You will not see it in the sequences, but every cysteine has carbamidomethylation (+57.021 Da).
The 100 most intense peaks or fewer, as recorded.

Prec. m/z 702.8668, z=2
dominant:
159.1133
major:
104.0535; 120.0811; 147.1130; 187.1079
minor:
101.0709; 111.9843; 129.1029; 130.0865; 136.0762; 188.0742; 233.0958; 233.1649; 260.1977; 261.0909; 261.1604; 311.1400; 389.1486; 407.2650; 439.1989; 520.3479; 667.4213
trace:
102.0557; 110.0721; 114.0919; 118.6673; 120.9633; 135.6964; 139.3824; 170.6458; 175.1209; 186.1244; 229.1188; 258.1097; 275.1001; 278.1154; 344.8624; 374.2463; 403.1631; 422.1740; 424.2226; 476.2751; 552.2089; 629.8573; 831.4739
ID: SVMEQYFIFLK
Confidence in the match: 99%
Precursor mass error: +2.2 ppm | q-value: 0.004 | Measured neutral mass: 1403.719 Da | Order not fixed by the main ion series: S1-V2, M3-Y6
Fragment ions:
ion	m/z
y1	147.11
y2	260.20
y3	407.27
y4	520.35
y5	667.42
b2	187.11
y1-H2O	129.10
y1-NH3	130.09
a2	159.11
internal ME-CO	233.10
internal FI-CO	233.16
internal EQ	258.11
internal ME	261.09
internal FI	261.16
internal YF	311.14
internal IFL	374.25
internal MEQ	389.15
internal YFI	424.22
internal QYF	439.20
internal MEQY	552.21
imm. Q	101.07
imm. E	102.06
imm. M	104.05
imm. F	120.08
imm. Y	136.08

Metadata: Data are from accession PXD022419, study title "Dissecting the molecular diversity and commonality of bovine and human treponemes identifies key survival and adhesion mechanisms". Comparative genomics of bovine digital dermatitis treponemes, human treponemes and a bovine gastrointestinal treponeme, supported by shotgun proteomics of the sequenced strains grown in routine culture. Proteomes were used to confirm expression of genes unique to bovine strains, such as the phosphate utilisation cluster and the mannuronic acid sugar pathway. Conditions of this sample: organism: Treponema pedis; material: cell pellet. Protease: trypsin. MS instrument: Q Exactive.